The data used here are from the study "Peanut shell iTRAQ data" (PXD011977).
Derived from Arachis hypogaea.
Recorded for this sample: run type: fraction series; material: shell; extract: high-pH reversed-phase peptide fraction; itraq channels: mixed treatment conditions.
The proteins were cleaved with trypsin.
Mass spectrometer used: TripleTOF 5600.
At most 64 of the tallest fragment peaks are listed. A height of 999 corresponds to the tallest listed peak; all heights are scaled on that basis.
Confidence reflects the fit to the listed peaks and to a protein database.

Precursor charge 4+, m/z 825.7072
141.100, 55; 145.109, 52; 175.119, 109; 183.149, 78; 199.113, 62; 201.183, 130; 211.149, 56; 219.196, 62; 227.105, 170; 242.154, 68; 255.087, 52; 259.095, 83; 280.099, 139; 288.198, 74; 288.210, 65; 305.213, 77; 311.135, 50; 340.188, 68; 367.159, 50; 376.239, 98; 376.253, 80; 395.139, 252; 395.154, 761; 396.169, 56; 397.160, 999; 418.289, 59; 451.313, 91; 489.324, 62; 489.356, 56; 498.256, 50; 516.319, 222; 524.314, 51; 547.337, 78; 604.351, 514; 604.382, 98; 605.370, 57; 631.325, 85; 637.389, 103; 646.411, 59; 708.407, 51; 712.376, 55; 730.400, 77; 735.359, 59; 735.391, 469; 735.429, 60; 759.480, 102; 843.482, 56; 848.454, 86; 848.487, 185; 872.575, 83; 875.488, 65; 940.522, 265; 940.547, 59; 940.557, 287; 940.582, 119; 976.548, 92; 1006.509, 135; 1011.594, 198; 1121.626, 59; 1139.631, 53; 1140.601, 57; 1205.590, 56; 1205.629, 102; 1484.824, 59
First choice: (+304.21)-ALDMIQNDPELASLTMIQAPLVDVEIR [confident]
Formula: C137[13C]7H243N36[15N]O46S2; Theoretical neutral mass: 3298.7460 Da; Bond coverage: 16 of 26; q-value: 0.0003; Neutral mass: 3298.800 Da
Explained peaks: 175.12 = y1+ +R, 288.20 = y2+ +I, 516.32 = y4+ +VE, 730.40 = y6+ +VD, 843.48 = y7+ +L, 940.55 = y8+ +P, 1011.59 = y9+ +A, 1139.63 = y10+ +Q, 1484.82 = y13+ +TMI, 376.25 = b1+ +(+304.21)-A, 489.32 = b2+ +L, 604.35 = b3+ +D, 735.39 = b4+ +M, 848.49 = b5+ +I, 976.55 = b6+ +Q, 1205.63 = b8+ +ND, 1121.63 = y10-H2O+, 340.19 = int PEL, 498.26 = int PELAS, 305.21 = intact tag